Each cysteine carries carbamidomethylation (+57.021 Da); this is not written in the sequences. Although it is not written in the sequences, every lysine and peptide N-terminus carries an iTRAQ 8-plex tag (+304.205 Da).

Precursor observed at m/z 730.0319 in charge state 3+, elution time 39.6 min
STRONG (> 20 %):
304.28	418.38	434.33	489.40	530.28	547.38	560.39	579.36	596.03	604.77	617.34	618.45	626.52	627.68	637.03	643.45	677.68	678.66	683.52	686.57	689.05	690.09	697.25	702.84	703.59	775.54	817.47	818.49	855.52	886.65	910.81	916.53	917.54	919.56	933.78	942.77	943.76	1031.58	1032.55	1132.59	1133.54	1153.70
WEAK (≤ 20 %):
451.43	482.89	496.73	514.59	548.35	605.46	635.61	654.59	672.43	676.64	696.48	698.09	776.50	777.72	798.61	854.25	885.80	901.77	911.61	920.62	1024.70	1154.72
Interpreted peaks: y2+ = 304.28 | y4+ = 530.28 | y5+ = 617.34 | y7+ = 817.47 | y8+ = 916.53 | y9+ = 1031.58 | y10+ = 1132.59 | y11++ = 635.61 | b1+ = 418.38 | b2+ = 489.40 | b3+ = 560.39 | b6+ = 919.56 | b8++ = 579.36 | b9++ = 637.03 | b10++ = 686.57 | y5+ iso1 = 618.45 | y7+ iso1 = 818.49 | y8+ iso1 = 917.54 | b6+ iso1 = 920.62 | y9+ iso1 = 1032.55 | y10+ iso1 = 1133.54
Best hit: LAAM(ox)PDHTDVSLSPEER - 0.99
Chemical formula: C85[13C]7H150N25[15N]O33S
Intensity explained: 43%
From protein: AMSH-like protease (Stambpl1, M0RA63)
Neutral mass: 2187.074 Da
Order not fixed by the main ion series: M4-D6, S11-L12, P14-E15, E16-R17

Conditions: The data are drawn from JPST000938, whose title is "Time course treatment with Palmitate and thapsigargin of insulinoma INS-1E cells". Taxon: Rattus rattus. Sample conditions: material: INS-1E insulinoma cells; strain: INS-1E. Proteins were cut into peptides with trypsin. Fragmentation: CID; instrument: LTQ Orbitrap Velos. The fragment scans are low resolution (about ±0.5 m/z).